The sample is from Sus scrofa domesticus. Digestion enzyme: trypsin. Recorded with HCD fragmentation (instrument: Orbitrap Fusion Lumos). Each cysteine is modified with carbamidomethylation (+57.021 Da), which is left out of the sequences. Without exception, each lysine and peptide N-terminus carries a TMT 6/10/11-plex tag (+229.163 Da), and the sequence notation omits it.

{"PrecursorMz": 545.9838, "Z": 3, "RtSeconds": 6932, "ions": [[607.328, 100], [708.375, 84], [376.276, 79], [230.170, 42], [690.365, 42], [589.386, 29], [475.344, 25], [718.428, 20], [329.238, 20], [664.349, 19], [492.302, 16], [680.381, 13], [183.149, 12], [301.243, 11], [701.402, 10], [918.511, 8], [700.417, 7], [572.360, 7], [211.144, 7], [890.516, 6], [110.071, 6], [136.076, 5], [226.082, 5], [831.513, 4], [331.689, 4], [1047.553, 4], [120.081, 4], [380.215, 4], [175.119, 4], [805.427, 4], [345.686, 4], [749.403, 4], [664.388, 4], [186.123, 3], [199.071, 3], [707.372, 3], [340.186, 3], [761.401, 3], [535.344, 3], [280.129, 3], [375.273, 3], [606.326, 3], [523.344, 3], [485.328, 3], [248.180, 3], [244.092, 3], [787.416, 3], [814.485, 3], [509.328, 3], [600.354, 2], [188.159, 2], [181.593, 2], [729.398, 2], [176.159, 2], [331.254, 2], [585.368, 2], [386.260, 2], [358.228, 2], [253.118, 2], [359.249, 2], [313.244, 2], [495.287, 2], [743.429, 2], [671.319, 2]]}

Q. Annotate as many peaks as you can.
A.
- 607.33: b3
- 708.38: b4
- 376.28: y1
- 230.17: intact tag
- 690.37: b4-H2O
- 589.39: y3
- 475.34: y2
- 718.43: y4
- 329.24: b1
- 492.30: b2
- 680.38: a4
- 183.15: int PL-CO
- 301.24: a1
- 701.40: y4-NH3
- 918.51: b6
- 700.42: y4-H2O
- 572.36: y3-NH3
- 211.14: int PL
- 890.52: a6
- 136.08: immonium Y
- 226.08: int EN-H2O
- 831.51: y5
- 1047.55: b7
- 805.43: b5
- 340.19: int PLE
- 244.09: int EN
- 787.42: b5-H2O
- 814.49: y5-NH3
- 359.25: y1-NH3

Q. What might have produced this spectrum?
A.
#1 VYDTPLENVK | almost certain